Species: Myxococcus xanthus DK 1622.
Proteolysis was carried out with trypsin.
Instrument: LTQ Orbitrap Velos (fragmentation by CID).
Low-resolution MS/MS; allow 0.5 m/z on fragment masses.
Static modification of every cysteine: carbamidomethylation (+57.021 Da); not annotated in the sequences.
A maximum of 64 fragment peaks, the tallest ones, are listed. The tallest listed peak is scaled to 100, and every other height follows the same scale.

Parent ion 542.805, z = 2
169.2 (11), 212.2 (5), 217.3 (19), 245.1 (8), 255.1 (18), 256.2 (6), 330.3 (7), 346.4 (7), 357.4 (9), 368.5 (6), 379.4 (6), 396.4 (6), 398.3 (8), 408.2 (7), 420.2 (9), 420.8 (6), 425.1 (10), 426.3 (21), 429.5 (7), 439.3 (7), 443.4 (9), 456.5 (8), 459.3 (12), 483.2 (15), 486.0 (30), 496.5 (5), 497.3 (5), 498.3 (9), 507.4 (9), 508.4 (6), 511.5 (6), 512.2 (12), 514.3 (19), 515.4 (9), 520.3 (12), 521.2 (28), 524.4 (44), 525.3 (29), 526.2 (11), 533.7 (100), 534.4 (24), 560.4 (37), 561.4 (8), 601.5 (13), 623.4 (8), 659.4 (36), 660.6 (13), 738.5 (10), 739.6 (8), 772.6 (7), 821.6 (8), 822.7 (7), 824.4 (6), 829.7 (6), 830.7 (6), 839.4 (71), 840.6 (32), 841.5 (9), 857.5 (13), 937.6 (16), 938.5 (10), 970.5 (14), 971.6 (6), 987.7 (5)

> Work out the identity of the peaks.
256.2 b(3), 330.3 y(6)^2+, 398.3 a(5), 408.2 b(5)-H2O, 426.3 b(5), 459.3 y(4), 497.3 a(6), 507.4 b(6)-H2O, 533.7 parent-H2O^2+, 560.4 y(5), 561.4 y(5) M+1, 659.4 y(6), 660.6 y(6) M+1, 772.6 y(7), 970.5 y(10)-NH3, 971.6 y(10)-NH3 M+1, 987.7 y(10)

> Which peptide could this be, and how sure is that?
{"PGTGLVTINGR": "firm"}

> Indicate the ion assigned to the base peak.
m/z 533.7 = parent-H2O^2+; the whole peptide after loss of water.

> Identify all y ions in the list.
y4, y5, y6, y7 and y10.

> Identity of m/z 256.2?
The ion observed at m/z 256.2 is b(3). It represents the first 3 residues (PGT), charge 1+.

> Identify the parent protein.
Small ribosomal subunit protein uS9 (rpsI, Q1DAU4), residues 26 to 36.